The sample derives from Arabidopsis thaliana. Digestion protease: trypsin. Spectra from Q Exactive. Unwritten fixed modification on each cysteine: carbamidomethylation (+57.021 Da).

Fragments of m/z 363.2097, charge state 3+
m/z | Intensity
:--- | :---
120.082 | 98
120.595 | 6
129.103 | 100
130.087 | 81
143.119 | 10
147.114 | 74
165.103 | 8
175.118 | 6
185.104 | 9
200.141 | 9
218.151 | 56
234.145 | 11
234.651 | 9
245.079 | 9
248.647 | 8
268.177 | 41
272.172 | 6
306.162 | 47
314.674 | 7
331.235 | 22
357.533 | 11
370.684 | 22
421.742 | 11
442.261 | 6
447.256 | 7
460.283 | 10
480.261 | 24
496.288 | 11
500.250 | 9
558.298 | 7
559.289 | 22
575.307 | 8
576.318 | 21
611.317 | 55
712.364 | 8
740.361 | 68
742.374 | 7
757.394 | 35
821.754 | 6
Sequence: KRVEDELAK
ID confidence: almost certain
Could also be: -
Mods: none | Monoisotopic mass: 1086.6033 Da | Mass error: +3.6 ppm | Measured neutral mass: 1086.607 Da | Order not shown by the fragments: R2-E4
Interpreted peaks: y1 = 147.114 | y2 = 218.151 | y3 = 331.235 | y4 = 460.283 | y5 = 575.307 | y8++ = 480.261 | b5++ = 314.674 | b6 = 757.394 | y1-H2O = 129.103 | y1-NH3 = 130.087 | y2-H2O = 200.141 | y4-H2O = 442.261 | b2-NH3 = 268.177 | b4-NH3 = 496.288 | b4-NH3++ = 248.647 | b5-NH3 = 611.317 | b5-NH3++ = 306.162 | b6-NH3 = 740.361 | b6-NH3++ = 370.684 | precursor-NH3+++ = 357.533 | internal-ED = 245.079 | internal-RVED = 500.250